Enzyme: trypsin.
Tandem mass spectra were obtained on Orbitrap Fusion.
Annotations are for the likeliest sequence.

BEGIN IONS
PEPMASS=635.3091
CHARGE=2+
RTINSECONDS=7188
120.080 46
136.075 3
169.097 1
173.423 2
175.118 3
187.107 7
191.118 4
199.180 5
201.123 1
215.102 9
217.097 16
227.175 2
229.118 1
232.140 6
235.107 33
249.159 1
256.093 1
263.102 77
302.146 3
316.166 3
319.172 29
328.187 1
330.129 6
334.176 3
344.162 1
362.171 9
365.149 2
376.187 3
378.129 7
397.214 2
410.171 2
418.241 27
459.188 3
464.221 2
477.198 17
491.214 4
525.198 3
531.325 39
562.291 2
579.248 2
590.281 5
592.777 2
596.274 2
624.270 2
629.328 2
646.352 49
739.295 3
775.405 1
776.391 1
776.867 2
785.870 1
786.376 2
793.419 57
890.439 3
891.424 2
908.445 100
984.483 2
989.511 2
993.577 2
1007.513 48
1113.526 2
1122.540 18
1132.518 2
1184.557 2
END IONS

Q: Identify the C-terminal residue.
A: R, that is, arginine.

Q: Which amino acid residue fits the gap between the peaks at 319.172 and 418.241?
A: That is a gap of 99.069, so it matches valine (V) (residue mass 99.068).

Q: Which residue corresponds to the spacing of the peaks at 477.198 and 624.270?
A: Delta = 147.072; match: phenylalanine (F) (residue mass 147.068).

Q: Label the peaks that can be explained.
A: y(1) +R = 175.118; y(2) +G = 232.140; y(3) +S = 319.172; y(4) +V = 418.241; y(5) +L = 531.325; y(6) +D = 646.352; y(7) +F = 793.419; y(7) 2+ = 397.214; y(8) +D = 908.445; y(9) +V = 1007.513; y(10) +D = 1122.540; b(2) +FD = 263.102; b(3) +V = 362.171; b(4) +D = 477.198; b(5) +F = 624.270; b(6) +D = 739.295; y(3)-NH3 = 302.146; y(6)-NH3 = 629.328; y(7)-H2O = 775.405; y(7)-NH3 = 776.391; y(8)-H2O = 890.439; y(8)-NH3 = 891.424; y(9)-H2O = 989.511; b(3)-H2O = 344.162; b(4)-H2O = 459.188; a(2) = 235.107; a(3) = 334.176; a(5) = 596.274; int VS-H2O = 169.097; int VS = 187.107; int DL-CO = 201.123; int DV = 215.102; int DL = 229.118; int DLV = 328.187; int DVD = 330.129; int FDL = 376.187; int DFD = 378.129; int DFDL = 491.214; imm(F) = 120.080

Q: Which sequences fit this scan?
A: FDVDFDLVSGR
Certainty: 99%

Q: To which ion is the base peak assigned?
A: The ion observed at m/z 908.445 is y(8). It represents the last 8 residues (DFDLVSGR), charge 1+.